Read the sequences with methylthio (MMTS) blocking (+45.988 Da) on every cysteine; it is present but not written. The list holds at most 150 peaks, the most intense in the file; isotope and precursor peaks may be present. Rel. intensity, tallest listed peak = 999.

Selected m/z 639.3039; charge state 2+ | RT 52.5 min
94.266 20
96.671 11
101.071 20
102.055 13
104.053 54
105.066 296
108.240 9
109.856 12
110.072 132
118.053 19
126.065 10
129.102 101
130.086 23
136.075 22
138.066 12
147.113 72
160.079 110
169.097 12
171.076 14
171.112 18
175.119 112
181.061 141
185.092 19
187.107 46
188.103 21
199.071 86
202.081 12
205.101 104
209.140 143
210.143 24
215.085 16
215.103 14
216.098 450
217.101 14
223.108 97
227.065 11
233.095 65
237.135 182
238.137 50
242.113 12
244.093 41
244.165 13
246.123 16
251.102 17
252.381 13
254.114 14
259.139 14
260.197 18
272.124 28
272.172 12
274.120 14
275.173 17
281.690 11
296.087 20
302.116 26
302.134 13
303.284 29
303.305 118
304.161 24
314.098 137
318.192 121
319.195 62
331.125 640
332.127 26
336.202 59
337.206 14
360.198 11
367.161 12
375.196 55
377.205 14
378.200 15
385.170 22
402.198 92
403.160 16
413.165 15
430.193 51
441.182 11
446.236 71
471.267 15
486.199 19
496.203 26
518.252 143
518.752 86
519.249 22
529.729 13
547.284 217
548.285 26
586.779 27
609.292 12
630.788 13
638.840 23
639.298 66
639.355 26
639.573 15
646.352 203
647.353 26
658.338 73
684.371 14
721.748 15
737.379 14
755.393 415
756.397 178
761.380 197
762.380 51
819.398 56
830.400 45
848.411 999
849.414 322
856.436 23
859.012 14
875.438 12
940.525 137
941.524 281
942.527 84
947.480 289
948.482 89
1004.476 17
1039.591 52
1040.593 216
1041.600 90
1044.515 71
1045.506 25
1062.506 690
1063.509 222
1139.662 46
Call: SQDVSDVTAAER
Confidence: firm
Modified residues: none; Formula: C50H84N16O23; Calculated mass: 1276.5895 Da; Precursor error: +2.9 ppm; Intensity explained: 54%; Backbone bonds with an ion: 10 of 11; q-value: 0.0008; From protein: Transcription initiation factor TFIID subunit 11 (Taf11, Q99JX1); Taxon: Mus musculus; Residues whose order the peaks leave open: S1-Q2
Identified fragments: 175.12 y1; 304.16 y2; 375.20 y3; 446.24 y4; 547.28 y5; 646.35 y6; 761.38 y7; 848.41 y8; 947.48 y9; 1062.51 y10; 216.10 b2; 331.13 b3; 430.19 b4; 830.40 y8-H2O; 586.78 y11-H2O 2+; 199.07 b2-NH3; 314.10 b3-NH3; 413.17 b4-NH3; 188.10 a2; 402.20 a4; 630.79 p-NH3 2+; 639.30 p 2+; 169.10 int VS-H2O; 187.11 int VS; 215.10 int DV; 244.09 int QD; 254.11 int AAE-H2O; 272.12 int AAE; 302.13 int DVS; 101.07 immonium Q; 102.06 immonium E; 217.10 b2 13C; 332.13 b3 13C; 548.29 y5 13C; 647.35 y6 13C; 762.38 y7 13C; 849.41 y8 13C; 948.48 y9 13C; 1063.51 y10 13C

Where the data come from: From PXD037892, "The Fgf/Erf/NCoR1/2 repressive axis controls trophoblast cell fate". The sample was prepared from Mus musculus. Recorded for this sample: strain: TSGFP trophoblast stem cell line; material: trophoblast stem cells; genotype: Tbl1x-3xFlag overexpression; treatment: PD0325901; dose: 3 µM; extract: anti-FLAG co-immunoprecipitation of nuclear extract, on-bead digest; method: Q Exactive HF. Cleaved with trypsin. Precursors were fragmented using HCD.